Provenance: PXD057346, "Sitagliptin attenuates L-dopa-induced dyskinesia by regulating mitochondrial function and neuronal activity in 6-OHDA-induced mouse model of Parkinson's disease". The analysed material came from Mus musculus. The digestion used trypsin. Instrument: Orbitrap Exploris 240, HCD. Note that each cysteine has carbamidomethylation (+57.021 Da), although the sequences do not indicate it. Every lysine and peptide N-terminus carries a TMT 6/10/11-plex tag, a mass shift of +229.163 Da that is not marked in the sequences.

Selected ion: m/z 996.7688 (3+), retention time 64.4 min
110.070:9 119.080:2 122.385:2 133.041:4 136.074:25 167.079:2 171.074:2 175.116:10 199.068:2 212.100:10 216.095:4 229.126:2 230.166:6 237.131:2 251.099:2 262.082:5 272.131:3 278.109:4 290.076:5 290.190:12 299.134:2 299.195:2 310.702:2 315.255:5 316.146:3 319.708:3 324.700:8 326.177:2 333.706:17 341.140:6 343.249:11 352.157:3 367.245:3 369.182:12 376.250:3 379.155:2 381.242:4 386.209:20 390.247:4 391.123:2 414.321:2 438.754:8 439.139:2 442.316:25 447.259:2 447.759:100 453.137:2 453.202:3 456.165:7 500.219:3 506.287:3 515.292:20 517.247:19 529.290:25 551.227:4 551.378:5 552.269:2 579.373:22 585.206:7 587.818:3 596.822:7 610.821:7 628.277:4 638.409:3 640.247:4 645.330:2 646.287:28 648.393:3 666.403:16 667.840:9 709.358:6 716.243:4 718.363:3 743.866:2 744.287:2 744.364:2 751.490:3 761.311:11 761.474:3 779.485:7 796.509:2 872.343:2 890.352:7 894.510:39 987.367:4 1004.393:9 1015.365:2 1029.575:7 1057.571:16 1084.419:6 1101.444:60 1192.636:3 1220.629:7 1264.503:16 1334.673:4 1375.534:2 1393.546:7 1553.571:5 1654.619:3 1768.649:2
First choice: IVHSLDYYNTCEYPNEDEMPNR (very strong, 99%)
Modifications: only the fixed ones
Mass error: -14.1 ppm
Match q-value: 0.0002
Precursor neutral mass: 2987.285 Da
Peak labels: imm. H = 110.07; imm. C(cam) = 133.04; imm. Y = 136.07; y1 = 175.12; int PN = 212.10; int NT = 216.10; intact tag = 230.17; int VH = 237.13; int TC = 262.08; y2-NH3 = 272.13; int YN = 278.11; int CE = 290.08; b3++ = 290.19; a1 = 315.26; int SLD = 316.15; b4-H2O++ = 324.70; b4++ = 333.71; int PNE = 341.14; b1 = 343.25; y3-NH3 = 369.18; int YNT = 379.16; b5-H2O++ = 381.24; y3 = 386.21; b5++ = 390.25; int TCE = 391.12; a2 = 414.32; b6-H2O++ = 438.75; b2 = 442.32; b6++ = 447.76; int CEY = 453.14; int HSLD = 453.20; int PNED = 456.17; y4-NH3 = 500.22; y4 = 517.25; b7++ = 529.29; y9++ = 551.23; a3 = 551.38; b3 = 579.37; int PNEDE = 585.21; b8++ = 610.82; y5-H2O = 628.28; a4 = 638.41; y5 = 646.29; b4-H2O = 648.39; b4 = 666.40; b9++ = 667.84; b10-H2O++ = 709.36; int PNEDEM = 716.24; b10++ = 718.36; y6-NH3 = 744.29; a5 = 751.49; y6 = 761.31; b5-H2O = 761.47; b5 = 779.49; y7-H2O = 872.34; y7 = 890.35; b6 = 894.51; y8-NH3 = 987.37; y8 = 1004.39; a7 = 1029.58; b7 = 1057.57; y9-NH3 = 1084.42; y9 = 1101.44; a8 = 1192.64; b8 = 1220.63; y10 = 1264.50; b9 = 1334.67; y11-H2O = 1375.53; y11 = 1393.55; y12 = 1553.57; y13 = 1654.62; y14 = 1768.65